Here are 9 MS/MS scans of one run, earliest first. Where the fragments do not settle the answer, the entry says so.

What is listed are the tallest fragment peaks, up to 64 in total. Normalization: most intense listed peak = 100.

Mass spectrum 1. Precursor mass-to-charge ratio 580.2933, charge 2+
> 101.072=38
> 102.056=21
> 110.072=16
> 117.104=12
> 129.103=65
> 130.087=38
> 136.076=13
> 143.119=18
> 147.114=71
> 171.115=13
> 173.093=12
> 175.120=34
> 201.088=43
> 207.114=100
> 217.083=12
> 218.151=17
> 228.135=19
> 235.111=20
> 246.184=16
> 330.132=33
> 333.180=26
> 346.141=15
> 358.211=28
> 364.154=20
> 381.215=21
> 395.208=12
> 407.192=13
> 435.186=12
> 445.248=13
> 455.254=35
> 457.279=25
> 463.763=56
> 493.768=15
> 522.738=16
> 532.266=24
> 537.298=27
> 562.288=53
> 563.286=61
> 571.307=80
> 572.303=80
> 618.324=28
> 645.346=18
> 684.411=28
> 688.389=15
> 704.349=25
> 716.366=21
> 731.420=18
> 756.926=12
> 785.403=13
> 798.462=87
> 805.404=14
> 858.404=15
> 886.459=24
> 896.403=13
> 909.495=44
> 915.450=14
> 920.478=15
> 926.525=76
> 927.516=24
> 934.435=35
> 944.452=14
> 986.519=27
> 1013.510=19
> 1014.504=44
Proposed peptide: no confident match
Precursor neutral mass: 1158.572 Da

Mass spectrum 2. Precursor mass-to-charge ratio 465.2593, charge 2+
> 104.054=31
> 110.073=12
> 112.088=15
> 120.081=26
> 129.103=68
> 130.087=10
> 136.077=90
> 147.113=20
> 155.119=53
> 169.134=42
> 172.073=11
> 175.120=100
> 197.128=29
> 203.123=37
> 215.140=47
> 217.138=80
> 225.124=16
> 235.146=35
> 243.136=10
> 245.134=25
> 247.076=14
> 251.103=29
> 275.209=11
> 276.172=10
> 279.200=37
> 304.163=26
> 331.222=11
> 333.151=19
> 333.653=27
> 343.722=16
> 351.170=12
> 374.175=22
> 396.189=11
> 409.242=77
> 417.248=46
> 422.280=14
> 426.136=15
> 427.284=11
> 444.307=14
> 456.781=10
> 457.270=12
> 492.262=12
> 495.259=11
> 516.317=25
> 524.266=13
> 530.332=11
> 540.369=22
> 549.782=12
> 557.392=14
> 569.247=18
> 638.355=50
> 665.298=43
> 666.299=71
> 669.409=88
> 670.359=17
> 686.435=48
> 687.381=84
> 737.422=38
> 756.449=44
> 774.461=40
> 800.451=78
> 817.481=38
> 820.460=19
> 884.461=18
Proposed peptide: ELGNVLER
Assignment confidence: probable, 95%
Calculated mass: 928.4978 Da; Precursor mass error: +6.7 ppm; Precursor neutral mass: 928.504 Da
Assignments:
imm. R-17: 112.088
y1: 175.120
a2: 215.140
b2-18: 225.124
b2: 243.136
y2: 304.163
b4-18: 396.189
y3: 417.248
b5-18: 495.259
y4: 516.317
y6-17: 670.359
y6: 687.381
Likely co-fragmented peptide: IMELLRR, charge 2, m/z 465.78; its peaks: b2 245.134, y2 331.222, b3 374.175, y3 444.307, y4 557.392, y5 686.435, b6 756.449, y6 817.481

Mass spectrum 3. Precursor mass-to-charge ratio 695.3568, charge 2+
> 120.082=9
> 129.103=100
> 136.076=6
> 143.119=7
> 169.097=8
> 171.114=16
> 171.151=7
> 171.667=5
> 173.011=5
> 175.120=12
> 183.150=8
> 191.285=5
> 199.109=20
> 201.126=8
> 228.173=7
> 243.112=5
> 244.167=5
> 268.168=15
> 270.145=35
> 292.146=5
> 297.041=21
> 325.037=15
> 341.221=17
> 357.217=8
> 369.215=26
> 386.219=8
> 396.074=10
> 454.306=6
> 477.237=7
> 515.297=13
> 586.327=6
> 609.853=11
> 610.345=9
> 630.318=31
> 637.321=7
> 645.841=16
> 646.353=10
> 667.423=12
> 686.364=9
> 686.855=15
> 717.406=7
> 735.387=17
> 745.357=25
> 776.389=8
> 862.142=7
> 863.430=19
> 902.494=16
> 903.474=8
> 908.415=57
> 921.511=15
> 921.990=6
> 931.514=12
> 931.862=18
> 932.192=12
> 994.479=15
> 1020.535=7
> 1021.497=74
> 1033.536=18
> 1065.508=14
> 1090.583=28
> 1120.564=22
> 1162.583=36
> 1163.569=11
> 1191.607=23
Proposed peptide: unidentified
Precursor neutral mass: 1388.699 Da

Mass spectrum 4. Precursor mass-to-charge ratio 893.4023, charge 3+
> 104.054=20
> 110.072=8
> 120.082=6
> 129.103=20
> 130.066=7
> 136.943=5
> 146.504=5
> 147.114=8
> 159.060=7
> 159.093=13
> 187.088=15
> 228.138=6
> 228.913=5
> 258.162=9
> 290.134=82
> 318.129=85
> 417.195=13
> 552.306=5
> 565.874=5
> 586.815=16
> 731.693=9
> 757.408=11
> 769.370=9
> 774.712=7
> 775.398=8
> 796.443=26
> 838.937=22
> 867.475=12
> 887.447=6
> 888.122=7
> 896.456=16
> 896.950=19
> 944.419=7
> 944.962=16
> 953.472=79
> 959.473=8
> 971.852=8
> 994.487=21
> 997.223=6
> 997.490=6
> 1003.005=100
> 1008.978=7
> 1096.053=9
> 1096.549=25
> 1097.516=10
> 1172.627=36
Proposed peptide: unidentified
Precursor neutral mass: 2677.185 Da

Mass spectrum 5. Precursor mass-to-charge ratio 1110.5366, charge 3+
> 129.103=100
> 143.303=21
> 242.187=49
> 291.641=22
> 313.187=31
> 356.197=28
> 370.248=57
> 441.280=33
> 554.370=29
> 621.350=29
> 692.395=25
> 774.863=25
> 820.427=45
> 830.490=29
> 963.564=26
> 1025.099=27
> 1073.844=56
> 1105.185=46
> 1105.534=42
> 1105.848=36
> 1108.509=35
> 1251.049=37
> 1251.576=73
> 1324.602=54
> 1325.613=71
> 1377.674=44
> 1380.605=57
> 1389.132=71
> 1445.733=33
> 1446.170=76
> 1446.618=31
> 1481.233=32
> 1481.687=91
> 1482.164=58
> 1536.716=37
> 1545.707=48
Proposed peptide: unknown
Precursor neutral mass: 3328.588 Da

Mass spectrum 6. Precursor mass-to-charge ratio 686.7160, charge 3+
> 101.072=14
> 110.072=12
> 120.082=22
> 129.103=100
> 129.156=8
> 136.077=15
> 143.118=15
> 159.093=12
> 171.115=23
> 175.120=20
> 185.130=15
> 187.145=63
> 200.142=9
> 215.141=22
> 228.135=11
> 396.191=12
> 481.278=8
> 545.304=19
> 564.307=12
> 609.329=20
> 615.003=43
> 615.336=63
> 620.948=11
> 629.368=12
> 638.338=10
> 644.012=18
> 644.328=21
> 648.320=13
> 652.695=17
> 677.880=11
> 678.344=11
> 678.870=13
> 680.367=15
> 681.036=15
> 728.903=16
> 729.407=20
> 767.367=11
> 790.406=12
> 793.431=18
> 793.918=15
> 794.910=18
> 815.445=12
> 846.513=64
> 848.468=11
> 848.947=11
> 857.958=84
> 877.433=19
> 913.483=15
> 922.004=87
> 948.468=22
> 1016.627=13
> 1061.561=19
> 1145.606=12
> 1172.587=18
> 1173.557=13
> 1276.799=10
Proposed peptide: no confident match
Precursor neutral mass: 2057.126 Da

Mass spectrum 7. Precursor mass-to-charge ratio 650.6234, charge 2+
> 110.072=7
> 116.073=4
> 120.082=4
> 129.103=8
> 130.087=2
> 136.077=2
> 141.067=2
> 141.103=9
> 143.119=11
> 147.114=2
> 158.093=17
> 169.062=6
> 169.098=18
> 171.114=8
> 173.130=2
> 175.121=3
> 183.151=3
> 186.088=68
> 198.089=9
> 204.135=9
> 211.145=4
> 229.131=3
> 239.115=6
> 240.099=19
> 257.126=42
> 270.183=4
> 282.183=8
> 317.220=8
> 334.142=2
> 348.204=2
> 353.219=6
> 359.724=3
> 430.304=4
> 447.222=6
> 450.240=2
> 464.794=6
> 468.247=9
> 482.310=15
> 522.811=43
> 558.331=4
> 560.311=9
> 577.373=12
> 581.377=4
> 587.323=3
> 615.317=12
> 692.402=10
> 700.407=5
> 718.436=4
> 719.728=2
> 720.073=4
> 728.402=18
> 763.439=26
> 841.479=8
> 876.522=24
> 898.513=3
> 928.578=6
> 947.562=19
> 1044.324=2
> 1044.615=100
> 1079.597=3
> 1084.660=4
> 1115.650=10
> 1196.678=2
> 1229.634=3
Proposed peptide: not identified
Precursor neutral mass: 1299.232 Da
Several fragments fit a peptide of similar m/z: NAAPAIADFLLGK, charge 2, m/z 650.87; its peaks: y1 147.114, b2 186.088, y2 204.135, b3 257.126, y3 317.220, y4 430.304, y5 577.373, y6 692.402, y7 763.439, y8 876.522, y9 947.562, y10 1044.615, y11 1115.650

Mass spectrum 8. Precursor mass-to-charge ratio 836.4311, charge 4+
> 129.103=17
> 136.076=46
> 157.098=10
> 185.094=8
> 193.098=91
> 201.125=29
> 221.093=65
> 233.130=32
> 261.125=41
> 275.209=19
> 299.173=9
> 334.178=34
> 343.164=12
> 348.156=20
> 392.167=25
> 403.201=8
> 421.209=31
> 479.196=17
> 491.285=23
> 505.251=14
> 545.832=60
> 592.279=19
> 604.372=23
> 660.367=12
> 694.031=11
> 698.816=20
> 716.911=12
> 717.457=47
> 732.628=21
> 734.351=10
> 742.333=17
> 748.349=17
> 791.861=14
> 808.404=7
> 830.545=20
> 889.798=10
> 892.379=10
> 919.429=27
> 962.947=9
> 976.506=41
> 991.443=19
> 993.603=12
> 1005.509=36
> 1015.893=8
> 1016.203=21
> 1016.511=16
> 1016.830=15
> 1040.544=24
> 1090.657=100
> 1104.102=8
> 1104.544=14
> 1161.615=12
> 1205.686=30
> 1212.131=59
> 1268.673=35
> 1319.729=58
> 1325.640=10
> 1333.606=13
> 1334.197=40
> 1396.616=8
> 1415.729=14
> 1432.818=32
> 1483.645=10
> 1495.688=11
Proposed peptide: unidentified
Precursor neutral mass: 3341.695 Da

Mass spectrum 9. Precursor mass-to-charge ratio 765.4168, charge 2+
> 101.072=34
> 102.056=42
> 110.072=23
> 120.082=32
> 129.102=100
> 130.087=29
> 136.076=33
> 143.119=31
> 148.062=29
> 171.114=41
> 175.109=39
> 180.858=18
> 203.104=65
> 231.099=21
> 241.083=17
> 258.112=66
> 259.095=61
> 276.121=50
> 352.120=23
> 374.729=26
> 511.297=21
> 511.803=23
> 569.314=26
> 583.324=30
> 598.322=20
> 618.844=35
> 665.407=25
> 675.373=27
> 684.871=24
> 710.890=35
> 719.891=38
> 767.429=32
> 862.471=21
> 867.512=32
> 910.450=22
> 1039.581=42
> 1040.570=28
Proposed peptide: unknown
Precursor neutral mass: 1528.819 Da

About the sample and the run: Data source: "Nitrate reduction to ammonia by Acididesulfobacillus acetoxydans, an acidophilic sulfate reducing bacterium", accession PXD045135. Organism of origin: Acididesulfobacillus acetoxydans. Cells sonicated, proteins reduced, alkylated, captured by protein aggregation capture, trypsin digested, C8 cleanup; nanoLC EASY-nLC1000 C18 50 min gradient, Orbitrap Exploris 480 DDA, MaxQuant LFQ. Recorded for this sample: strain: DSM 29876; material: cells; medium: anoxic basal medium with glycerol and yeast extract; time: mid-exponential phase; treatment: nitrate as electron acceptor (20 mM nitrate). The proteins underwent trypsin digestion. For these measurements the instrument was Orbitrap Exploris 480 and fragmentation was done by HCD.